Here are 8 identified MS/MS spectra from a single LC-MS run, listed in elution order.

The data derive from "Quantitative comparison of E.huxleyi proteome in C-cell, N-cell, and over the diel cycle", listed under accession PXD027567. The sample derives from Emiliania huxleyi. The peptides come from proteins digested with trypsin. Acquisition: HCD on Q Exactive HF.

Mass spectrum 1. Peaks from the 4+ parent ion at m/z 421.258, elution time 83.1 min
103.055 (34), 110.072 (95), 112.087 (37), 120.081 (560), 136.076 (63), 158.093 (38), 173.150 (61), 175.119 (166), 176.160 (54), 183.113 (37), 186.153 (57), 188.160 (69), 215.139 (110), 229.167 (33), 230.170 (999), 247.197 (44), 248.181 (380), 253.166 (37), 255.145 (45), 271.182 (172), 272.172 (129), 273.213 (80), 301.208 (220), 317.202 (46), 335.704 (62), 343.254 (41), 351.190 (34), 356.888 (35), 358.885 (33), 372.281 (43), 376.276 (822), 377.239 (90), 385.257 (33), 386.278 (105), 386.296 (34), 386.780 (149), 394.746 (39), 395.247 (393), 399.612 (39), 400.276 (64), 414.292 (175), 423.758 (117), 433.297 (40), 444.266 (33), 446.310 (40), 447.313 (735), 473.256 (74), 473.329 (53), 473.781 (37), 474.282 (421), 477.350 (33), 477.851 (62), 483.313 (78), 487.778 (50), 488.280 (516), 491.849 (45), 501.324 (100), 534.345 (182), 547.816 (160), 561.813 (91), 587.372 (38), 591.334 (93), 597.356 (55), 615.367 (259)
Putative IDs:
* [TMT6plex]-K[TMT6plex]SDGEFLAK[TMT6plex], 99%
Monoisotopic mass: 1681.0019 Da
Matched intensity: 47%
Fragment assignments:
103.055 34 ?
110.072 95 ?
112.087 37 ?
120.081 560 Imm-F
136.076 63 ?
158.093 38 ?
173.150 61 ?
175.119 166 ?
176.160 54 ?
183.113 37 ?
186.153 57 ?
188.160 69 ?
215.139 110 ?
229.167 33 ?
230.170 999 whole tag
247.197 44 ?
248.181 380 ?
253.166 37 ?
255.145 45 ?
271.182 172 ?
272.172 129 ?
273.213 80 ?
301.208 220 ?
317.202 46 ?
335.704 62 ?
343.254 41 ?
351.190 34 ?
356.888 35 ?
358.885 33 ?
372.281 43 ?
376.276 822 y1
377.239 90 ?
385.257 33 ?
386.278 105 ?
386.296 34 ?
386.780 149 ?
394.746 39 ?
395.247 393 b3 2+
399.612 39 ?
400.276 64 ?
414.292 175 ?
423.758 117 b4 2+
433.297 40 ?
444.266 33 ?
446.310 40 ?
447.313 735 y2
473.256 74 ?
473.329 53 ?
473.781 37 ?
474.282 421 ?
477.350 33 ?
477.851 62 ?
483.313 78 ?
487.778 50 ?
488.280 516 b5 2+
491.849 45 ?
501.324 100 ?
534.345 182 ?
547.816 160 ?
561.813 91 b6 2+
587.372 38 ?
591.334 93 ?
597.356 55 ?
615.367 259 ?

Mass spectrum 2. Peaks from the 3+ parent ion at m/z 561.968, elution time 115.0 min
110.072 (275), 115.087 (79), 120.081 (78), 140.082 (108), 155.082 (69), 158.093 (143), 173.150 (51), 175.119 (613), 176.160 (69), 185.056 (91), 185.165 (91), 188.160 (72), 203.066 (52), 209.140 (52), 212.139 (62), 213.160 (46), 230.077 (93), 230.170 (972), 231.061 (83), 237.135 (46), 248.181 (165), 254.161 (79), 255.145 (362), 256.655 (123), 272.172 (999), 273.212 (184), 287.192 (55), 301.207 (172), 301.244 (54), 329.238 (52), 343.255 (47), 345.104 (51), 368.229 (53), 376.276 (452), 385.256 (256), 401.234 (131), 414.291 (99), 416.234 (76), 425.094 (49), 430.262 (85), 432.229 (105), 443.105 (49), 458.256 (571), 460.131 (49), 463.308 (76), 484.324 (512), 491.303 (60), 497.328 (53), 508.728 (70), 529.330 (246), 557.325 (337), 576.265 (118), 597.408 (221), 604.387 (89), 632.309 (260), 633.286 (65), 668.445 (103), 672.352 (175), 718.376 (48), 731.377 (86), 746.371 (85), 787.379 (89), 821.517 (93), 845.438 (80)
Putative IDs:
* [TMT6plex]-GNGVDDNDALVLPR, 99%
Monoisotopic mass: 1682.8791 Da
Matched intensity: 63%
Fragment assignments:
110.072 275 ?
115.087 79 ?
120.081 78 ?
140.082 108 ?
155.082 69 ?
158.093 143 y1-NH3
173.150 51 ?
175.119 613 y1
176.160 69 ?
185.056 91 ?
185.165 91 int LV-CO
188.160 72 ?
203.066 52 int DD-CO
209.140 52 ?
212.139 62 ?
213.160 46 int LV
230.077 93 int DN
230.170 972 whole tag
231.061 83 int DD
237.135 46 ?
248.181 165 ?
254.161 79 y2-H2O
255.145 362 y2-NH3
256.655 123 ?
272.172 999 y2
273.212 184 ?
287.192 55 b1
301.207 172 ?
301.244 54 ?
329.238 52 ?
343.255 47 ?
345.104 51 int DDN
368.229 53 y3-NH3
376.276 452 ?
385.256 256 y3
401.234 131 b2
414.291 99 ?
416.234 76 ?
425.094 49 ?
430.262 85 a3
432.229 105 ?
443.105 49 ?
458.256 571 b3
460.131 49 int DDND
463.308 76 ?
484.324 512 y4
491.303 60 ?
497.328 53 ?
508.728 70 ?
529.330 246 a4
557.325 337 b4
576.265 118 ?
597.408 221 y5
604.387 89 ?
632.309 260 ?
633.286 65 ?
668.445 103 y6
672.352 175 b5
718.376 48 ?
731.377 86 ?
746.371 85 ?
787.379 89 b6
821.517 93 ?
845.438 80 ?

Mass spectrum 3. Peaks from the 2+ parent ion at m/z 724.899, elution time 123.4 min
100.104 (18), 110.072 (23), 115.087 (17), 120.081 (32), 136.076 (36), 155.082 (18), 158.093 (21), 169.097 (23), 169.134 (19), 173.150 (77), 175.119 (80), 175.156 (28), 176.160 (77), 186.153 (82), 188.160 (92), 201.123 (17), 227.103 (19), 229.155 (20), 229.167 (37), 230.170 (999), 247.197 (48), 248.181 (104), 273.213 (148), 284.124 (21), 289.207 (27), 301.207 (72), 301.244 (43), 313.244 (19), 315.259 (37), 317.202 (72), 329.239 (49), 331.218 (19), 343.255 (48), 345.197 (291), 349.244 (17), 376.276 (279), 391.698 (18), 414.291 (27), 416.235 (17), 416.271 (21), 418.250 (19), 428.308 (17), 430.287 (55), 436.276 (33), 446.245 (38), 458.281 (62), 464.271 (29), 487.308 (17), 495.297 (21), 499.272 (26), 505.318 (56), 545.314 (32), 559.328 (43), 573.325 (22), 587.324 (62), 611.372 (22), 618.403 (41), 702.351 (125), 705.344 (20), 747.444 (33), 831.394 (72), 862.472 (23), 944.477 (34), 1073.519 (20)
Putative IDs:
* [TMT6plex]-DLEDELEK[TMT6plex], 99%
Monoisotopic mass: 1447.7812 Da
Matched intensity: 57%
Fragment assignments:
100.104 18 ?
110.072 23 ?
115.087 17 ?
120.081 32 ?
136.076 36 ?
155.082 18 ?
158.093 21 ?
169.097 23 ?
169.134 19 ?
173.150 77 ?
175.119 80 ?
175.156 28 ?
176.160 77 ?
186.153 82 ?
188.160 92 ?
201.123 17 ?
227.103 19 ?
229.155 20 ?
229.167 37 ?
230.170 999 whole tag
247.197 48 ?
248.181 104 ?
273.213 148 ?
284.124 21 ?
289.207 27 ?
301.207 72 ?
301.244 43 ?
313.244 19 ?
315.259 37 ?
317.202 72 a1
329.239 49 ?
331.218 19 ?
343.255 48 ?
345.197 291 b1
349.244 17 ?
376.276 279 y1
391.698 18 ?
414.291 27 ?
416.235 17 ?
416.271 21 ?
418.250 19 ?
428.308 17 ?
430.287 55 a2
436.276 33 ?
446.245 38 ?
458.281 62 b2
464.271 29 ?
487.308 17 y2-H2O
495.297 21 ?
499.272 26 ?
505.318 56 y2
545.314 32 ?
559.328 43 a3
573.325 22 ?
587.324 62 b3
611.372 22 ?
618.403 41 y3
702.351 125 b4
705.344 20 ?
747.444 33 y4
831.394 72 b5
862.472 23 y5
944.477 34 b6
1073.519 20 b7

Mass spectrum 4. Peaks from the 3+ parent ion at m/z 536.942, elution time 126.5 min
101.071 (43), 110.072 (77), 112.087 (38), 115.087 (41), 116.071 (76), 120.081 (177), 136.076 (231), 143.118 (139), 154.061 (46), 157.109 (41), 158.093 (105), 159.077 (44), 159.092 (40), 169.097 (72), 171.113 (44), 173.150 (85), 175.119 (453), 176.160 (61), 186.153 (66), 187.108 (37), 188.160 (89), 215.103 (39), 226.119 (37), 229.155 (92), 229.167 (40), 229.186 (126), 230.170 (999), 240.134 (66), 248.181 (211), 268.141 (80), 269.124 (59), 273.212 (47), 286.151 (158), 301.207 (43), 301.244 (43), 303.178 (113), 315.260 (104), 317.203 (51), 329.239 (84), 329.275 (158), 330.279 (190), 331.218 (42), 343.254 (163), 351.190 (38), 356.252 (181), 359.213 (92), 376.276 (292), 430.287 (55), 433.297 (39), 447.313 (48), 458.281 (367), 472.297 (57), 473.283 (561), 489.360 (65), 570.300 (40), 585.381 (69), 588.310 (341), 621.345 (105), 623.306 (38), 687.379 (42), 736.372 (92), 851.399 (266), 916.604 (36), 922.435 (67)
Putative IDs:
* [TMT6plex]-IDYDDAVDGIQR, 99%
Monoisotopic mass: 1607.7994 Da
Matched intensity: 59%
Fragment assignments:
101.071 43 Imm-Q
110.072 77 ?
112.087 38 Imm-R-NH3
115.087 41 ?
116.071 76 ?
120.081 177 ?
136.076 231 Imm-Y
143.118 139 int AV-CO
154.061 46 ?
157.109 41 y1-H2O
158.093 105 y1-NH3
159.077 44 ?
159.092 40 ?
169.097 72 ?
171.113 44 int AV
173.150 85 ?
175.119 453 y1
176.160 61 ?
186.153 66 ?
187.108 37 int VD-CO
188.160 89 ?
215.103 39 int VD
226.119 37 ?
229.155 92 ?
229.167 40 ?
229.186 126 ?
230.170 999 whole tag
240.134 66 ?
248.181 211 ?
268.141 80 ?
269.124 59 ?
273.212 47 ?
286.151 158 y2-NH3
301.207 43 ?
301.244 43 ?
303.178 113 y2
315.260 104 a1
317.203 51 ?
329.239 84 ?
329.275 158 ?
330.279 190 ?
331.218 42 ?
343.254 163 b1
351.190 38 ?
356.252 181 ?
359.213 92 ?
376.276 292 ?
430.287 55 a2
433.297 39 ?
447.313 48 ?
458.281 367 b2
472.297 57 ?
473.283 561 y4
489.360 65 ?
570.300 40 y5-H2O
585.381 69 ?
588.310 341 y5
621.345 105 b3
623.306 38 ?
687.379 42 y6
736.372 92 b4
851.399 266 b5
916.604 36 ?
922.435 67 b6

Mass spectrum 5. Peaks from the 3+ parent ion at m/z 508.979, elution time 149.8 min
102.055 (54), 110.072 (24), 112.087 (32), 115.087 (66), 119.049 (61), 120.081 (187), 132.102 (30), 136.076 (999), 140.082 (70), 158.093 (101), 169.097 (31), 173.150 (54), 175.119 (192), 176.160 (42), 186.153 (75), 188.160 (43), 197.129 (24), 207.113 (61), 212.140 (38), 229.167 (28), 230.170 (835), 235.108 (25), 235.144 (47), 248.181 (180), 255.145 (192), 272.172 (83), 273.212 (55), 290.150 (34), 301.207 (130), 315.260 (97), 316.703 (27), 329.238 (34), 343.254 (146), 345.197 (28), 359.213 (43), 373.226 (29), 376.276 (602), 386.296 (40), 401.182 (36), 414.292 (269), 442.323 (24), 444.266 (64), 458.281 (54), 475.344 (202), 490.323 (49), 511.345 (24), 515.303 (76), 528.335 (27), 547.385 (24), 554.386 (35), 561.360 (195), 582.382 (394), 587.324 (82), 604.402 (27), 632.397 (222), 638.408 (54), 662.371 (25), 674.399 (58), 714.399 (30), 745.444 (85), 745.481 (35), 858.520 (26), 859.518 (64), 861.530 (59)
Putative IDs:
* [TMT6plex]-AIPAYAAYVK[TMT6plex], 99%
Monoisotopic mass: 1523.9117 Da
Matched intensity: 54%
Fragment assignments:
102.055 54 ?
110.072 24 ?
112.087 32 ?
115.087 66 ?
119.049 61 ?
120.081 187 ?
132.102 30 ?
136.076 999 Imm-Y
140.082 70 ?
158.093 101 ?
169.097 31 int PA
173.150 54 ?
175.119 192 ?
176.160 42 ?
186.153 75 ?
188.160 43 ?
197.129 24 ?
207.113 61 int AY-CO
212.140 38 ?
229.167 28 ?
230.170 835 whole tag
235.108 25 int AY
235.144 47 ?
248.181 180 ?
255.145 192 ?
272.172 83 ?
273.212 55 a1
290.150 34 ?
301.207 130 b1
315.260 97 ?
316.703 27 ?
329.238 34 ?
343.254 146 ?
345.197 28 ?
359.213 43 ?
373.226 29 ?
376.276 602 y1
386.296 40 a2
401.182 36 ?
414.292 269 b2
442.323 24 ?
444.266 64 ?
458.281 54 ?
475.344 202 y2
490.323 49 ?
511.345 24 b3
515.303 76 ?
528.335 27 ?
547.385 24 ?
554.386 35 a4
561.360 195 ?
582.382 394 b4
587.324 82 ?
604.402 27 ?
632.397 222 ?
638.408 54 y3
662.371 25 ?
674.399 58 ?
714.399 30 ?
745.444 85 b5
745.481 35 ?
858.520 26 ?
859.518 64 ?
861.530 59 ?

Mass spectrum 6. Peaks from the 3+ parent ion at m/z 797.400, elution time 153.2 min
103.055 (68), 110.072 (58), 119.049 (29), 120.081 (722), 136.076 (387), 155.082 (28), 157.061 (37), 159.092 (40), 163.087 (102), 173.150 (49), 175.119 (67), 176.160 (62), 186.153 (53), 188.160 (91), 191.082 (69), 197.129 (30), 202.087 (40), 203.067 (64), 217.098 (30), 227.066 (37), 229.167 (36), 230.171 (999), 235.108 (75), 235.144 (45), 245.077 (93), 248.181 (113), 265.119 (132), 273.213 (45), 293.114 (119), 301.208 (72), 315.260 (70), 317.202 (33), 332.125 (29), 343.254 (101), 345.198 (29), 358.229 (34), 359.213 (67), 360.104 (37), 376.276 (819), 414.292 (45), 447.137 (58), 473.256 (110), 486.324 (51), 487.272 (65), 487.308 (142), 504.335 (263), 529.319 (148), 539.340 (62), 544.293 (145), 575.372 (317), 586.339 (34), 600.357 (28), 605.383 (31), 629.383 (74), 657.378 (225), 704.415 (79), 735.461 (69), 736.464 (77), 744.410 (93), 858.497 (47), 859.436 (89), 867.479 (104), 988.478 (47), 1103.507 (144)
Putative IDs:
* [TMT6plex]-EQGLSDEDFSSVYEAQK[TMT6plex], 99%
Monoisotopic mass: 2389.1691 Da
Matched intensity: 72%
Fragment assignments:
103.055 68 ?
110.072 58 ?
119.049 29 ?
120.081 722 Imm-F
136.076 387 Imm-Y
155.082 28 ?
157.061 37 ?
159.092 40 ?
163.087 102 ?
173.150 49 ?
175.119 67 ?
176.160 62 ?
186.153 53 ?
188.160 91 ?
191.082 69 ?
197.129 30 ?
202.087 40 ?
203.067 64 int SD
217.098 30 int FS-H2O
227.066 37 int DE-H2O
229.167 36 ?
230.171 999 whole tag
235.108 75 int FS
235.144 45 ?
245.077 93 int DE
248.181 113 ?
265.119 132 int YE-CO
273.213 45 ?
293.114 119 int YE
301.208 72 ?
315.260 70 ?
317.202 33 ?
332.125 29 ?
343.254 101 ?
345.198 29 ?
358.229 34 ?
359.213 67 b1
360.104 37 int DED
376.276 819 y1
414.292 45 ?
447.137 58 int SDED
473.256 110 ?
486.324 51 y2-H2O
487.272 65 b2
487.308 142 y2-NH3
504.335 263 y2
529.319 148 ?
539.340 62 ?
544.293 145 b3
575.372 317 y3
586.339 34 ?
600.357 28 ?
605.383 31 ?
629.383 74 a4
657.378 225 b4
704.415 79 y4
735.461 69 ?
736.464 77 ?
744.410 93 b5
858.497 47 ?
859.436 89 b6
867.479 104 y5
988.478 47 b7
1103.507 144 b8

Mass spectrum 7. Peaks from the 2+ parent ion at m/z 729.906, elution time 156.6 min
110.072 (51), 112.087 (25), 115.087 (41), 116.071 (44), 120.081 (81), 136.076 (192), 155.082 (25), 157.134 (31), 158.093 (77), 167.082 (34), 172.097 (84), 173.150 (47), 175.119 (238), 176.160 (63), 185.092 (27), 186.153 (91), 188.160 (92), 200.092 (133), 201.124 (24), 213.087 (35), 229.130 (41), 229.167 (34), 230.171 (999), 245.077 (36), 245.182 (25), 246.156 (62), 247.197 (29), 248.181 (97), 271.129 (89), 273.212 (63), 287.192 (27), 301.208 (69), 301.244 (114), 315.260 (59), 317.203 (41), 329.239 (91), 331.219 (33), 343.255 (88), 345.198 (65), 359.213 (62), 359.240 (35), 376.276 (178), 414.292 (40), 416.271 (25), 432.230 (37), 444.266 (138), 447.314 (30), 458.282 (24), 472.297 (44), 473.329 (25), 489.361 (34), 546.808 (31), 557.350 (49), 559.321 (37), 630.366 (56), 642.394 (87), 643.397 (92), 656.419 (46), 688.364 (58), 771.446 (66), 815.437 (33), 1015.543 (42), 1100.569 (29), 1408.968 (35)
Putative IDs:
* [TMT6plex]-VDLVDEAELAR, 99%
Monoisotopic mass: 1457.7929 Da
Matched intensity: 45%
Fragment assignments:
110.072 51 ?
112.087 25 Imm-R-NH3
115.087 41 ?
116.071 44 ?
120.081 81 ?
136.076 192 ?
155.082 25 ?
157.134 31 ?
158.093 77 y1-NH3
167.082 34 ?
172.097 84 ?
173.150 47 ?
175.119 238 y1
176.160 63 ?
185.092 27 ?
186.153 91 ?
188.160 92 ?
200.092 133 ?
201.124 24 ?
213.087 35 ?
229.130 41 y2-NH3
229.167 34 ?
230.171 999 whole tag
245.077 36 ?
245.182 25 ?
246.156 62 y2
247.197 29 ?
248.181 97 ?
271.129 89 ?
273.212 63 ?
287.192 27 ?
301.208 69 ?
301.244 114 a1
315.260 59 ?
317.203 41 ?
329.239 91 b1
331.219 33 ?
343.255 88 ?
345.198 65 ?
359.213 62 ?
359.240 35 y3
376.276 178 ?
414.292 40 ?
416.271 25 a2
432.230 37 ?
444.266 138 b2
447.314 30 ?
458.282 24 ?
472.297 44 ?
473.329 25 ?
489.361 34 ?
546.808 31 ?
557.350 49 b3
559.321 37 y5
630.366 56 ?
642.394 87 ?
643.397 92 ?
656.419 46 b4
688.364 58 y6
771.446 66 b5
815.437 33 ?
1015.543 42 y9
1100.569 29 b8
1408.968 35 ?

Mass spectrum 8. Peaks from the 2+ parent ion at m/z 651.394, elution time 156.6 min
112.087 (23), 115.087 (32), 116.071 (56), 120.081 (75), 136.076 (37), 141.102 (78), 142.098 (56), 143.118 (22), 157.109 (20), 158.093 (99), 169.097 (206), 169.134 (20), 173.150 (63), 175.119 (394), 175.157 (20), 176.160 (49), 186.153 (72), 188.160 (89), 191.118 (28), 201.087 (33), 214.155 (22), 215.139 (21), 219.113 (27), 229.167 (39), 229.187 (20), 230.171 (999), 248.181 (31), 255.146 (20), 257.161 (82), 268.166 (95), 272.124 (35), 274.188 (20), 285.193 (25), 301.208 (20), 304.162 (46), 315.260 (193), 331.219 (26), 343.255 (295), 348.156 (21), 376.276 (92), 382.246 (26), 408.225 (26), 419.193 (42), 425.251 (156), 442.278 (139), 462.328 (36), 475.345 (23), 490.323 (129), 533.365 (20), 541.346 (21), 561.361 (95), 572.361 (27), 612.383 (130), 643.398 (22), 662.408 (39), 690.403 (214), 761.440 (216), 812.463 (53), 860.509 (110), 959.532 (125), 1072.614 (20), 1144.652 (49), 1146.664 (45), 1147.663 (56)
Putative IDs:
* [TMT6plex]-LFAEAVPAVR, 99%
Monoisotopic mass: 1300.7706 Da
Matched intensity: 78%
Fragment assignments:
112.087 23 Imm-R-NH3
115.087 32 ?
116.071 56 ?
120.081 75 Imm-F
136.076 37 ?
141.102 78 int PA-CO
142.098 56 ?
143.118 22 ?
157.109 20 y1-H2O
158.093 99 y1-NH3
169.097 206 int PA
169.134 20 ?
173.150 63 ?
175.119 394 y1
175.157 20 ?
176.160 49 ?
186.153 72 ?
188.160 89 ?
191.118 28 int FA-CO
201.087 33 int AE
214.155 22 ?
215.139 21 ?
219.113 27 int FA
229.167 39 ?
229.187 20 ?
230.171 999 whole tag
248.181 31 ?
255.146 20 ?
257.161 82 y2-NH3
268.166 95 int AVP
272.124 35 int AEA
274.188 20 y2
285.193 25 ?
301.208 20 ?
304.162 46 ?
315.260 193 a1
331.219 26 ?
343.255 295 b1
348.156 21 int FAE
376.276 92 ?
382.246 26 ?
408.225 26 ?
419.193 42 int FAEA
425.251 156 y4-NH3
442.278 139 y4
462.328 36 a2
475.345 23 ?
490.323 129 b2
533.365 20 a3
541.346 21 y5
561.361 95 b3
572.361 27 ?
612.383 130 y6
643.398 22 ?
662.408 39 a4
690.403 214 b4
761.440 216 b5
812.463 53 y8
860.509 110 b6
959.532 125 y9
1072.614 20 ?
1144.652 49 ?
1146.664 45 ?
1147.663 56 ?